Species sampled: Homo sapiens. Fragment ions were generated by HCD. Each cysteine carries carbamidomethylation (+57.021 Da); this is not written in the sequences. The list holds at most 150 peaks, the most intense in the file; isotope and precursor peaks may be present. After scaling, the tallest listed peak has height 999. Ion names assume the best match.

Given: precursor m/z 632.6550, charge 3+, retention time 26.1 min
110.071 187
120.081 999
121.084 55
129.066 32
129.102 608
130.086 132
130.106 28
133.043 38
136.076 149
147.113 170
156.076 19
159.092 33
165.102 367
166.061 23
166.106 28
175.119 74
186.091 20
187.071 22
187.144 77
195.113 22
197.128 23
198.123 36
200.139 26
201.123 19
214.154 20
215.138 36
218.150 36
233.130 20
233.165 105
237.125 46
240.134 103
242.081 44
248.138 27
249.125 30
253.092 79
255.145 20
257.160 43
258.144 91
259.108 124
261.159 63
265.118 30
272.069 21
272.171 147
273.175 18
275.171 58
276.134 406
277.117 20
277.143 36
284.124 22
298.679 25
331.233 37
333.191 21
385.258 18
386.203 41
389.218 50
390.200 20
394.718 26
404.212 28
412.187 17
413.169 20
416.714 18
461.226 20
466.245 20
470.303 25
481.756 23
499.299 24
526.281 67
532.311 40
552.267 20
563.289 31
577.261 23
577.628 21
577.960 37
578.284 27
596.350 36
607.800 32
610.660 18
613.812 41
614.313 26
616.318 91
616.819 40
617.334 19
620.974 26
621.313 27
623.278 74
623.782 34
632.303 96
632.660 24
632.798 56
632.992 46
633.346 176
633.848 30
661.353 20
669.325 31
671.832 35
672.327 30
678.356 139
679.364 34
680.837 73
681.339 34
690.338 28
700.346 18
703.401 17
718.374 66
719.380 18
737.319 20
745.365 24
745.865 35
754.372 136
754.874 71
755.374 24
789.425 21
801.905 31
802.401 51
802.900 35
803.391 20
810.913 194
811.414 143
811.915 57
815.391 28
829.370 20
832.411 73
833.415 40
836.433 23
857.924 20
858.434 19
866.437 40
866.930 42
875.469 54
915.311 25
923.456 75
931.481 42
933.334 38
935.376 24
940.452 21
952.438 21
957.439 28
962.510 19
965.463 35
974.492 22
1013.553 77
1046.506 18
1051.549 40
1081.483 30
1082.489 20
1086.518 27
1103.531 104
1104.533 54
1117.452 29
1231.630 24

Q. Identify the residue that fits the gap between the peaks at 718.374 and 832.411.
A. A residue mass of 114.043, that of asparagine (N), matches the observed gap of 114.037.

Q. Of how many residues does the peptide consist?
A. 16 amino acid residues.

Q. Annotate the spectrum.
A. 147.113: y1 +K, 275.171: y2 +Q, 404.212: y3 +E, 532.311: y4 +K, 661.353: y5 +E, 718.374: y6 +G, 832.411: y7 +N, 416.714: y7²⁺, 931.481: y8 +V, 466.245: y8²⁺, 1046.506: y9 +D, 1103.531: y10 +G, 552.267: y10²⁺, 1231.630: y11 +K, 616.318: y11²⁺, 680.837: y12²⁺ +E, 754.372: y13²⁺ +F, 810.913: y14²⁺ +L, 276.134: b2 +FQ, 389.218: b3 +L, 965.463: b8, 129.102: y1-H2O, 130.086: y1-NH3, 257.160: y2-H2O, 258.144: y2-NH3, 386.203: y3-H2O, 815.391: y7-NH3, 1086.518: y10-NH3, 607.800: y11-NH3²⁺, 671.832: y12-H2O²⁺, 745.365: y13-H2O²⁺, 745.865: y13-NH3²⁺, 801.905: y14-H2O²⁺, 866.437: y15-NH3²⁺, 259.108: b2-NH3, 248.138: a2, 187.071: internal GE, 233.165: internal LF-CO, 249.125: internal FE-CO, 261.159: internal LF, 277.117: internal FE, 390.200: internal LFE, 120.081: immonium F, 121.084: immonium F isotope, 130.106: y1-H2O isotope, 616.819: y11²⁺ isotope, 672.327: y12-H2O²⁺ isotope, 681.339: y12²⁺ isotope, 719.380: y6 isotope, 754.874: y13²⁺ isotope, 755.374: y13²⁺ 2nd isotope, 802.401: y14-H2O²⁺ isotope, 802.900: y14-H2O²⁺ 2nd isotope, 811.414: y14²⁺ isotope, 811.915: y14²⁺ 2nd isotope, 833.415: y7 isotope, 1104.533: y10 isotope

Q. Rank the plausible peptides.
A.
- FQLFEKGDVNGEKEQK: 99%

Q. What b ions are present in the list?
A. b2, b3 and b8.

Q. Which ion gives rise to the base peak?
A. m/z: 120.081 | Ion: immonium F | Description: the immonium ion of phenylalanine

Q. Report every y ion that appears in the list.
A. y1, y2, y3, y4, y5, y6, y7, y8, y9, y10, y11, y12, y13 and y14.

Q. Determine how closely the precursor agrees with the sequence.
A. +0.4 ppm, based on a calculated m/z of 632.6548.